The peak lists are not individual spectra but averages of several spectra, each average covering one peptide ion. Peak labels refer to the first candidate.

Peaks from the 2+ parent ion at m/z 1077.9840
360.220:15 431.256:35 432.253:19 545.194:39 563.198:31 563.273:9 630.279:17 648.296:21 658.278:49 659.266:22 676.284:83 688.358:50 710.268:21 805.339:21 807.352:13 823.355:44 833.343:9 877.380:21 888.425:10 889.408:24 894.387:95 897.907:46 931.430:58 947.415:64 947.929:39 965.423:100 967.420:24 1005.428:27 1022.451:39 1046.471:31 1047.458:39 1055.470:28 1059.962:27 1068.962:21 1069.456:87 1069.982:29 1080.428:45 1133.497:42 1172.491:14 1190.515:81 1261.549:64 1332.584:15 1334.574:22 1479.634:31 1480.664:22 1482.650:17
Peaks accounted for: y4 360.220, y5 +A 431.256, y8 +GEA 688.358, y11 +GDA 931.430, y12 +N[+0.9840] 1046.471, y13 +S 1133.497, y14 +G 1190.515, y15 +A 1261.549, y16 +A 1332.584, y17 +F 1479.634, y22++ 947.929, b6 563.198, b7 +I 676.284, b8 +F 823.355, b9 +A 894.387, b10 +A 965.423, b11 +G 1022.451, y14-H2O 1172.491, y21-H2O++ 888.425, b6-H2O 545.194, b7-H2O 658.278, b8-H2O 805.339, b10-H2O 947.415, a7 648.296, p-H2O++ 1068.962, p-NH3++ 1069.456, y5 M+1 432.253, y12 M+1 1047.458
Interpretation: EMTGSGIFAAGSN[+0.9840]GDAGEAAAAAK [0.99]
Chemical formula: C88H139N25O36S
Calculated monoisotopic mass: 2153.9535 Da
Backbone bonds with an ion: 12 of 23

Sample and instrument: Source organism: Zea mays. Ions fragmented via CID.